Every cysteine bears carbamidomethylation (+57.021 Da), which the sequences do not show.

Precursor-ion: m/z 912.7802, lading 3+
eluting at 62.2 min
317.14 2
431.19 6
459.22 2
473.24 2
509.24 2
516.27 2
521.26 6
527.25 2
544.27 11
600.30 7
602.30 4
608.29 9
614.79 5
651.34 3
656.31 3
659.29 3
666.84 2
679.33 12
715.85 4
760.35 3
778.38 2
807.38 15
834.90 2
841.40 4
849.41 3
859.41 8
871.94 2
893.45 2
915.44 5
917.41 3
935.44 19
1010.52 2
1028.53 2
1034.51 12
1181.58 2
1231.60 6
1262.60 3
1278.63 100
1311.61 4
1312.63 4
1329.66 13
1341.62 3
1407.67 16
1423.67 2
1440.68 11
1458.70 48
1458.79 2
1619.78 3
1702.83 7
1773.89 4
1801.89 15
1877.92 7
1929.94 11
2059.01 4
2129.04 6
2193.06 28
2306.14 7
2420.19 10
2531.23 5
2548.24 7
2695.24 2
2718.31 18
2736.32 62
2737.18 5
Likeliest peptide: TSQNIDTVKENVEPFVQQASDTASK [firm, 99%]
Precursor mass error: -2.3 ppm; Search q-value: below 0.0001; Measured neutral mass: 2735.319 Da
Fragment matches:
317.14	b3
431.19	b4
459.22	y9-H2O^2
473.24	internal VEPF
509.24	y10-NH3^2
516.27	a5
521.26	y5
527.25	b5-NH3
544.27	b5
608.29	y6
659.29	b6
679.33	y7
760.35	b7
778.38	b14^2
807.38	y8
841.40	b8-H2O
859.41	b8
935.44	y9
1034.51	y10
1181.58	y11
1278.63	y12
1312.63	b12-NH3
1329.66	b12
1407.67	y13
1440.68	b13-H2O
1458.70	b13
1702.83	b15
1773.89	a16
1801.89	b16
1877.92	y17
1929.94	b17
2129.04	b19
2193.06	y20
2306.14	y21
2420.19	y22
2531.23	y23-NH3
2548.24	y23
2736.32	parent

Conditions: The proteins underwent trypsin digestion. Acquisition was done on timsTOF Pro.